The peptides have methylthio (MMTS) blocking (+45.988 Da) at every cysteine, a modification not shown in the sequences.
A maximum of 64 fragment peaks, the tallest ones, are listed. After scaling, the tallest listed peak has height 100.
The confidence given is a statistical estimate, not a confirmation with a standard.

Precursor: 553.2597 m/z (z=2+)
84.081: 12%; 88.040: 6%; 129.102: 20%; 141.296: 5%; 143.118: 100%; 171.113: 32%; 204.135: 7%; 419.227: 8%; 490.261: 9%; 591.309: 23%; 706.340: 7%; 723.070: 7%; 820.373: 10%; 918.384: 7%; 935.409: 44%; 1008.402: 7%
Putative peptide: AVDNDTAGSAGK
Confidence: very strong
Modified residues: none; Molecular formula: C43H72N14O20; Precursor error: +0.1 ppm; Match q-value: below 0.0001; From protein: Increased sodium tolerance protein 2 (IST2, P38250); Species: Saccharomyces cerevisiae; Order not shown by the fragments: A1-V2, G8-A10, G11-K12
What each peak is: imm(K-NH3) = 84.081, imm(D) = 88.040, y1-H2O = 129.102, a2 = 143.118, b2 = 171.113, y2 = 204.135, y5 = 419.227, y6 = 490.261, y7 = 591.309, y8 = 706.340, y9 = 820.373, y10-NH3 = 918.384, y10 = 935.409

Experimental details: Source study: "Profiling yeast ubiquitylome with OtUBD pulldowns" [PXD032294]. The biological source of the sample is Saccharomyces cerevisiae. Recorded for this sample: material: whole cell lysate, affinity pulldown eluate; medium: YPD; time: mid-exponential phase. Digestion enzyme: trypsin. Acquisition instrument: Q Exactive.